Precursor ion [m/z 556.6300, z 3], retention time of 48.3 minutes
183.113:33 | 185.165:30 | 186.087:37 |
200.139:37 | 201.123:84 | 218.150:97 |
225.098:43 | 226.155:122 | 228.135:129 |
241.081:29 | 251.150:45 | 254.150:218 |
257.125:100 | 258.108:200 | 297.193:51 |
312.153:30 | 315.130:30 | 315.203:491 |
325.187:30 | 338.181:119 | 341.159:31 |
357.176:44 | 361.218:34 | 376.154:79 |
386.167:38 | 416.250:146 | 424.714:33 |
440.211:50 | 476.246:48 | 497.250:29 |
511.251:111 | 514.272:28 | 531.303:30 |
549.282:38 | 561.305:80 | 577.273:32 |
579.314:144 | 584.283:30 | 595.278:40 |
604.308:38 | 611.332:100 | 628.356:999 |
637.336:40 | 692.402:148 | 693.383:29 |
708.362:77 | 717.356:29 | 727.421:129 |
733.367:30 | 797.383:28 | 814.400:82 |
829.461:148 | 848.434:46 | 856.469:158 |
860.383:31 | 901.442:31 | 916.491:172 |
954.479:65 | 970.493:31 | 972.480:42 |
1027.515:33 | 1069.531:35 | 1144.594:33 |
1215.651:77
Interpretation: GAPGVAADLSHIYTPAK [99%]
PTMs: none | Calculated mass: 1666.8679 Da | Bonds covered: 10 of 16 | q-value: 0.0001 | From protein: Malate dehydrogenase (LMXM_33_0140, E9B4I1) | Protein's organism: Leishmania mexicana | Precursor neutral mass: 1666.868 Da | Residues whose order the peaks leave open: G1-G4, V5-A6, D8-L9, A16-K17
What each peak is:
y2-H2O: 200.139
y2-NH3: 201.123
y2: 218.150
int(GVA): 228.135
int(PGV): 254.150
int(AAD): 258.108
y3-H2O: 297.193
y3: 315.203
int(APGV): 325.187
int(LSH): 338.181
int(VAAD): 357.176
y4: 416.250
int(PGVAAD): 511.251
y5-H2O: 561.305
y5: 579.314
y6: 692.402
y13²⁺: 693.383
y7: 829.461
y8: 916.491
y10: 1144.594
y11: 1215.651

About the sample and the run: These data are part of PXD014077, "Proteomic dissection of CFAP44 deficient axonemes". The sample comes from Leishmania mexicana MHOM/GT/2001/U1103. Promastigotes extracted with 1% octylglucoside, then 1M NaCl; flagellar skeletons purified by sucrose gradient centrifugation; FASP tryptic digestion; LC-MS/MS on Q Exactive; label-free quantitation (SINQ). Conditions of this sample: strain: MHOM/GT/2001/U1103 Cas9 T7; material: flagellar skeletons (axonemes) of promastigotes; genotype: parental (Cas9 T7); extract: detergent- and salt-insoluble flagellar skeleton fraction. Protease for the digest: trypsin. Instrument = Q Exactive; fragmentation = HCD.